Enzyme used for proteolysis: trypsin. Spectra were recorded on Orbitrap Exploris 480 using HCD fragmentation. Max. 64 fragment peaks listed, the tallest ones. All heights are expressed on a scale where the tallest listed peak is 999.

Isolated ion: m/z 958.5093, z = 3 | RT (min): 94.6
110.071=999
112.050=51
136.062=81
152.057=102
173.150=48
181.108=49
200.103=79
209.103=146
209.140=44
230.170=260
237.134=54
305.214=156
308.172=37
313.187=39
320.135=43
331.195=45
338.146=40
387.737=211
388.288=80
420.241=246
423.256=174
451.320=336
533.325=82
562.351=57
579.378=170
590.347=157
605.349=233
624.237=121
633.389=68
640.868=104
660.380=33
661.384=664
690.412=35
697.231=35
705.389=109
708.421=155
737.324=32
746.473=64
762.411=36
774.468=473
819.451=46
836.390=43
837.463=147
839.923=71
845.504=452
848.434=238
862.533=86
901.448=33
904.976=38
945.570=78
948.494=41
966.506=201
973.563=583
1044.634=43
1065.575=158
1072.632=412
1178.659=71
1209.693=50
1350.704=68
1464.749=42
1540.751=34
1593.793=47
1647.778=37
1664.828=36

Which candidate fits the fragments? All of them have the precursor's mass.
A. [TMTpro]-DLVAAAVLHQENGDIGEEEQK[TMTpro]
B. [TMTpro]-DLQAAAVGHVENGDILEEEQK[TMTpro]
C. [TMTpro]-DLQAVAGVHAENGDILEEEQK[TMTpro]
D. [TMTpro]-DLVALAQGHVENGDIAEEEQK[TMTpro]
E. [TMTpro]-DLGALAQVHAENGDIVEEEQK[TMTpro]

E; [TMTpro]-DLGALAQVHAENGDIVEEEQK[TMTpro].

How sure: 0.99
Peak annotations:
- imm(H), 110.071
- b4, 661.384
- b7, 973.563
- b5, 774.468
- b6, 845.504
- b8, 1072.632
- y1, 451.320
- b1, 420.241
- b14++, 848.434
- b9++, 605.349
- y5, 966.506
- y2, 579.378
- y6, 1065.575
- b3, 590.347
- cleaved tag, 305.214
- y3, 708.421
- y4, 837.463
- internal HA, 209.103
- b11++, 705.389
- b10++, 640.868
- b2, 533.325
- internal AQ, 200.103
- a7, 945.570
- b14-NH3++, 839.923
- y7, 1178.659
- y9, 1350.704
- a4, 633.389
- a5, 746.473
- a3, 562.351
- internal VH, 237.134
- b9, 1209.693
- internal HA-CO, 181.108
- y11, 1593.793
- y4-H2O, 819.451
- internal VH-CO, 209.140
- a8, 1044.634
- internal HAE-H2O, 320.135
- y10, 1464.749
- y5-H2O, 948.494
- internal HAE, 338.146
- internal LAQ, 313.187
- b15++, 904.976
- internal VHA, 308.172
- b12++, 762.411
- y12, 1664.828
- y3-H2O, 690.412
- y13++, 901.448